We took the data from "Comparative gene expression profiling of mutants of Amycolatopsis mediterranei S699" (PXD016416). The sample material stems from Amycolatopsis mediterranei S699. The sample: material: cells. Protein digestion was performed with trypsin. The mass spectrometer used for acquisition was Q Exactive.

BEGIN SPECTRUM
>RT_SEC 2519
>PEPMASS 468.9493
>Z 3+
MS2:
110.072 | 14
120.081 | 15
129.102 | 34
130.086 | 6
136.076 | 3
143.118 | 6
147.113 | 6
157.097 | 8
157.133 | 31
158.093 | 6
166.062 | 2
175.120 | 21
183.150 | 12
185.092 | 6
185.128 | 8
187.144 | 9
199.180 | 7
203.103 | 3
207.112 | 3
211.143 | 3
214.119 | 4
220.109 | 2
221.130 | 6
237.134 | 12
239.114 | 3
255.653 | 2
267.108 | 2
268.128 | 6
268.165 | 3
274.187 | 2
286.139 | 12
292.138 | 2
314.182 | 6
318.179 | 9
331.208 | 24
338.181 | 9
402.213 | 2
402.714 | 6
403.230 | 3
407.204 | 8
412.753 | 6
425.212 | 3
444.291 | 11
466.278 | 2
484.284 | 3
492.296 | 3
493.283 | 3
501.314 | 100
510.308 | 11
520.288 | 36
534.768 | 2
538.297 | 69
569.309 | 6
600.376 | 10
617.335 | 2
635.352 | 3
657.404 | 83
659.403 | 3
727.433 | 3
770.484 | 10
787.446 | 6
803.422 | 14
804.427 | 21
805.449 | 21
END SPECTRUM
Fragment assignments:
Imm-H: 110.072
internal GV-CO: 129.102
internal GV: 157.097
y1-NH3: 158.093
y1: 175.120
internal LP-CO: 183.150
internal LP: 211.143
internal GVG: 214.119
b2: 237.134
internal HT: 239.114
internal PIG: 268.165
y2: 274.187
y3-NH3: 314.182
b6 2+: 318.179
y3: 331.208
b3: 338.181
b8 2+: 403.230
b4-H2O: 407.204
b4: 425.212
y4: 444.291
y5-NH3: 484.284
y5: 501.314
b5-H2O: 520.288
b5: 538.297
y6: 600.376
b6-H2O: 617.335
b6: 635.352
y7: 657.404
y8: 770.484
b8-H2O: 787.446
b8: 805.449
Match: VHTSLPIGVGLGVR, probability 99%
Modified residues: none
Chemical formula: C63H109N19O17
Explained intensity: 71%
Cleavages seen: 12 of 13
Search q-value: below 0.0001
Protein match: Tryptophan synthase alpha chain (trpA, A0A9R0NUF0)
Residues: 200-213
Residues the ladder does not order: V1-H2